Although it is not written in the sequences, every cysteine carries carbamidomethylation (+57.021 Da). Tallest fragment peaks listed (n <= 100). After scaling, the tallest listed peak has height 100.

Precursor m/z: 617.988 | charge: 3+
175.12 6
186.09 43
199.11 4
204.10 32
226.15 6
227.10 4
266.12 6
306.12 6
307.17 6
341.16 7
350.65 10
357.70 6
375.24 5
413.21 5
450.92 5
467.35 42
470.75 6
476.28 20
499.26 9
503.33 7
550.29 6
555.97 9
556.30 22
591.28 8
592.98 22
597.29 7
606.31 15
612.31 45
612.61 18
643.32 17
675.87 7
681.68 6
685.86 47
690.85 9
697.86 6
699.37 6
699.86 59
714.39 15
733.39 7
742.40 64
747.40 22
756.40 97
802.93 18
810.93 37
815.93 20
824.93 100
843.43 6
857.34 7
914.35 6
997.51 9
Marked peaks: 186.09 [y2-H2O], 204.10 [y2], 266.12 [int HQ], 341.16 [y3], 612.31 [parent-NH3 3+], 643.32 [b10 2+], 675.87 [y11 2+], 690.85 [b11-H2O 2+], 699.86 [b11 2+], 733.39 [y12 2+], 747.40 [b12-H2O 2+], 756.40 [b12 2+], 815.93 [b13-H2O 2+], 824.93 [b13 2+]
Leading candidate: EKEDRRYNPPIIHQG (90%)
Monoisotopic mass: 1850.9387 Da; Explained intensity: 49%; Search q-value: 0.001; Protein: C-C motif chemokine 6 (Ccl6, P27784); Residues: 28-42; Organism: Mus musculus; Measured neutral mass: 1850.942 Da; Residues whose order the peaks leave open: E1-E3, R5-P10, Q14-G15

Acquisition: The spectra come from peptides that were not subjected to protease digestion. What were the spectra measured on? Q Exactive.